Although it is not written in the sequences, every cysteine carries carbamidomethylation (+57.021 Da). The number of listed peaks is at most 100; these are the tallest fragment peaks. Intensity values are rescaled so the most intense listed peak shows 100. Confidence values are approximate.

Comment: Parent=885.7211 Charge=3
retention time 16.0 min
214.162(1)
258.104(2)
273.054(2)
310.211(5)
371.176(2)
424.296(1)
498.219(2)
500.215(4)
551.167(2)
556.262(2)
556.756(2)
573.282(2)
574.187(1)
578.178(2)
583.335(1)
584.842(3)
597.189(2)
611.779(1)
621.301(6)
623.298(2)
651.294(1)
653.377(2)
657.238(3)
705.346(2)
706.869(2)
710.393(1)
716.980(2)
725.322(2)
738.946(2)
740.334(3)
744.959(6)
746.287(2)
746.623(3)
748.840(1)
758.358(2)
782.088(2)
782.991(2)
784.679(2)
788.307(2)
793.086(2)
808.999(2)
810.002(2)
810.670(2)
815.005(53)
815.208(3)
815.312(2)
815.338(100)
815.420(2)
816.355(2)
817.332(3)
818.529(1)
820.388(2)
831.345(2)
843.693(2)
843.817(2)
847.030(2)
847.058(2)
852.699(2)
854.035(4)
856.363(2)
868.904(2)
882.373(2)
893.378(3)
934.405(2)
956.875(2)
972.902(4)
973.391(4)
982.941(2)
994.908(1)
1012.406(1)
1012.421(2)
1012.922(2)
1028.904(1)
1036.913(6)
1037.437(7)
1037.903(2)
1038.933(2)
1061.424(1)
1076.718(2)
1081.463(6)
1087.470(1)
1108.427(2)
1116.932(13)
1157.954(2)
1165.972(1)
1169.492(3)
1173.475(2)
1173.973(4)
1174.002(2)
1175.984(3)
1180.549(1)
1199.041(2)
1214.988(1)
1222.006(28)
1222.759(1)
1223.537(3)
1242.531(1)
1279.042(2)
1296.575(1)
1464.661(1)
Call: VLPLCECQCQEQSQHHSLCGGK
How sure: fairly high
Formula: C106H171N35O37S4 | Precursor error: -1.6 ppm | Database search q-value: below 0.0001 | Source protein: Integrin beta-2-like protein (Itgb2l, Q3UV74) | Position in protein: 413-434 | Protein's organism: Mus musculus
Assignments: 621.301 = y6; 758.358 = y7; 1036.913 = y17^2; 1116.932 = y18^2; 1173.475 = y19^2; 1222.006 = y20^2; 815.005 = y20^3; 852.699 = y21^3; 310.211 = b3; 1108.427 = y18-NH3^2; 815.338 = y20^3 isotope; 1173.973 = y19^2 isotope

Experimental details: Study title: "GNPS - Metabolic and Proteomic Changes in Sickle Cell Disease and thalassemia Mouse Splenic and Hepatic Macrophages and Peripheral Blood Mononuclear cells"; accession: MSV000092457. The sample was prepared from Mus musculus. Sample details: material: spleen macrophages; health: beta-thalassemia; genotype: Hbbth3/+ (heterozygous beta1/beta2 globin deletion). Enzymatic digestion was performed using trypsin. The instrument in this experiment was timsTOF Pro 2.